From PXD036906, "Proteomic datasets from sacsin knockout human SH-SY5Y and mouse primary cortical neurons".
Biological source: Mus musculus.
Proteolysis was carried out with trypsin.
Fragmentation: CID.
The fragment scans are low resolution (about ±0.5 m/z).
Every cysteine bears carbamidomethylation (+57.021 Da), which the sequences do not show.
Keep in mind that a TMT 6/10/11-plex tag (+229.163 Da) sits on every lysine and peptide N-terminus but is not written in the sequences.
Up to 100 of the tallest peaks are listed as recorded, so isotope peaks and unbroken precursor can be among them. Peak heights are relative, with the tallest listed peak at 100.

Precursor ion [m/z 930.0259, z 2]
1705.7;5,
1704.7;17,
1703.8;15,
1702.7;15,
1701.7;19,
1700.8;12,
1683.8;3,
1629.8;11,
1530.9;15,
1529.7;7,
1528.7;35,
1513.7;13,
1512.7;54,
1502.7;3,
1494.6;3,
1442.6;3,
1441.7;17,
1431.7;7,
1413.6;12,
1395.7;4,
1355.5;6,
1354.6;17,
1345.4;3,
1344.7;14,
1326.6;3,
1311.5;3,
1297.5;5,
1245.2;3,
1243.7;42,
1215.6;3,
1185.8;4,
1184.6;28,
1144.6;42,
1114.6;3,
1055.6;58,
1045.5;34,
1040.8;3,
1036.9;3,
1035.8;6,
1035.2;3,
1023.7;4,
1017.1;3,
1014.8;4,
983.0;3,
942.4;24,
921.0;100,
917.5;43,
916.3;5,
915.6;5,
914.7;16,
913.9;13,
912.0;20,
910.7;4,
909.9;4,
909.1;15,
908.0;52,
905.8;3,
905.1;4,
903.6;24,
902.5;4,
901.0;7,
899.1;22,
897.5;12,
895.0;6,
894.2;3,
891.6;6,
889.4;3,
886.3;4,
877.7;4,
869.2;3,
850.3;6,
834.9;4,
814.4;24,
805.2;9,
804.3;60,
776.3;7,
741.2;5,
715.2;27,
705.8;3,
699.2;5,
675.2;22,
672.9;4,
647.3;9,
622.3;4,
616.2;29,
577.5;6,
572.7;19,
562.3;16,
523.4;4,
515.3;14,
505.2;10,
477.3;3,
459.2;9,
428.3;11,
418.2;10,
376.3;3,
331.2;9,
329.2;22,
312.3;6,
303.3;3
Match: TSSGLELQVVTSVPGR 99%
Modified residues: only the fixed ones
Molecular formula: C77[13C]4H140N21[15N]O27
Calculated monoisotopic mass: 1858.0363 Da
Explained intensity: 63%
Bond coverage: 13 of 15
Source protein: Glutathione reductase, mitochondrial (Gsr, P47791)
Species: Mus musculus
Measured neutral mass: 1858.037 Da
Marked peaks: 303.3 [a1], 329.2 [y3], 331.2 [b1], 418.2 [b2], 428.3 [y4], 477.3 [a3], 505.2 [b3], 515.3 [y5], 562.3 [b4], 616.2 [y6], 647.3 [a5], 675.2 [b5], 715.2 [y7], 776.3 [a6], 804.3 [b6], 805.2 [b6 M+1], 814.4 [y8], 889.4 [a7], 917.5 [b7], 921.0 [parent-H2O^2], 942.4 [y9], 1045.5 [b8], 1055.6 [y10], 1144.6 [b9], 1184.6 [y11], 1185.8 [y11 M+1], 1215.6 [a10], 1243.7 [b10], 1326.6 [b11-H2O], 1344.7 [b11], 1354.6 [y13], 1355.5 [y13 M+1], 1413.6 [b12-H2O], 1431.7 [b12], 1441.7 [y14], 1442.6 [y14 M+1], 1512.7 [b13-H2O], 1528.7 [y15], 1529.7 [y15 M+1]